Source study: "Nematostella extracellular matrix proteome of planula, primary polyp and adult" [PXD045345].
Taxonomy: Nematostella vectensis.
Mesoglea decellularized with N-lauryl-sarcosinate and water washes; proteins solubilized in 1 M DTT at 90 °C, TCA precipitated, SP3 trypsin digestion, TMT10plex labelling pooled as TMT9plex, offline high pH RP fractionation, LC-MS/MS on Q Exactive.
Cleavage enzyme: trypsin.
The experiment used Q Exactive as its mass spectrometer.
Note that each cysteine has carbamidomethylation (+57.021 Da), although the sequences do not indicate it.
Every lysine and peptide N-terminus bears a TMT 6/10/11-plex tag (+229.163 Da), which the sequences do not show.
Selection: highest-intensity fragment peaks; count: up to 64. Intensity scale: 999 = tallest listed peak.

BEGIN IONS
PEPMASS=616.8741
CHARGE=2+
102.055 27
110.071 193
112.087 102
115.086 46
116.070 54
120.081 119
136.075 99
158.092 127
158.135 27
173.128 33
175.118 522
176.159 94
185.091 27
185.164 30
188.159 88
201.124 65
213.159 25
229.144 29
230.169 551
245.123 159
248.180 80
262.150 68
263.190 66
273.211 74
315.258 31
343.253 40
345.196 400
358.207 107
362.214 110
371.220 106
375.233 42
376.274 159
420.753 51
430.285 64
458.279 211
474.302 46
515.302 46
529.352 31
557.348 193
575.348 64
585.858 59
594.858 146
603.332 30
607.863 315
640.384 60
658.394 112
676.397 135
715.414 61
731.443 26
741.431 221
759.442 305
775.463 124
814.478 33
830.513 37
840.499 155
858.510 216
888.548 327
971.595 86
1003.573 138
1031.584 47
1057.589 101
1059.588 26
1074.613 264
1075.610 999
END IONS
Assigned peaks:
175.12 y1
262.15 y2
375.23 y3
474.30 y4
575.35 y5
676.40 y6
775.46 y7
888.55 y8
345.20 b1
458.28 b2
557.35 b3
658.39 b4
759.44 b5
858.51 b6
971.60 b7
158.09 y1-NH3
245.12 y2-NH3
358.21 y3-NH3
229.14 y4-NH3++
640.38 b4-H2O
741.43 b5-H2O
840.50 b6-H2O
430.29 a2
529.35 a3
731.44 a5
830.51 a6
607.86 precursor-H2O++
173.13 int. VT-CO
185.16 int. LV-CO
201.12 int. VT
213.16 int. LV
112.09 R-NH3 immonium
230.17 cleaved tag
Top hit: DLVTTVLSR
Confidence: very high
Molecular formula: C51[13C]4H98N13[15N]O17; Mass error: -0.2 ppm; Share of listed intensity explained: 59%; Cleavages seen: 8 of 8; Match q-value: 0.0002; Protein: AP complex subunit sigma (NEMVEDRAFT_v1g92832, A7RTE2); Observed mass: 1231.734 Da; Stretches of unproven order: none